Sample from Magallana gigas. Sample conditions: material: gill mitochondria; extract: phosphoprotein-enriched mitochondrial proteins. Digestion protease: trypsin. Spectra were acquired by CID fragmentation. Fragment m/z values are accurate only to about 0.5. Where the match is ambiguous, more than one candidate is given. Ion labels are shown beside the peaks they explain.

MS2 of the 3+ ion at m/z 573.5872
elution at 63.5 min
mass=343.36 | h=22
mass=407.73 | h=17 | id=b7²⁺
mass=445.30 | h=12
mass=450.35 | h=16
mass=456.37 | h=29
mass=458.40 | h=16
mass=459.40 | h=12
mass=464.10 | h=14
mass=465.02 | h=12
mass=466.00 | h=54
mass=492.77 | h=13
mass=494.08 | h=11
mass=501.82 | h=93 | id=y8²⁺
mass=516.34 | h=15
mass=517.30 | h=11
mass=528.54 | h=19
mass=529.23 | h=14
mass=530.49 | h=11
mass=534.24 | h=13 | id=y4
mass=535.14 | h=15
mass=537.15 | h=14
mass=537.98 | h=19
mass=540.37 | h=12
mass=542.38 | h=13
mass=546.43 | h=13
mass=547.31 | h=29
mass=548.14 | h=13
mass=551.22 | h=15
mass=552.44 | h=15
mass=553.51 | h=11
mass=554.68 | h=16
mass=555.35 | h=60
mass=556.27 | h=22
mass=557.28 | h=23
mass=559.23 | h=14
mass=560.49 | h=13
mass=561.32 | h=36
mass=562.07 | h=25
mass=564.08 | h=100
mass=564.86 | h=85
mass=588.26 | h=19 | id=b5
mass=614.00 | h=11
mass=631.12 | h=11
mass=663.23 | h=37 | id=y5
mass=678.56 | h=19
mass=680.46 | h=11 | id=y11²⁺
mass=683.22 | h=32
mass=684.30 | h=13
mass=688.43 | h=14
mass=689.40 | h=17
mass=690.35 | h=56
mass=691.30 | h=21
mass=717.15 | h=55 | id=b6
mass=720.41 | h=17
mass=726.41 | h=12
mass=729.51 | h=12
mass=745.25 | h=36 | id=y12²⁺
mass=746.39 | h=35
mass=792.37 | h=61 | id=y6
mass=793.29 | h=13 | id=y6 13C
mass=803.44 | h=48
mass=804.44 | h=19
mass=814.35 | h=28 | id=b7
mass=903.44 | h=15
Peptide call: TEEVEEPLEEEEEK, probability 0.99
PTMs: none; Theoretical neutral mass: 1717.7418 Da; Bond coverage: 8 of 13; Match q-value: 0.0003; Observed mass: 1717.740 Da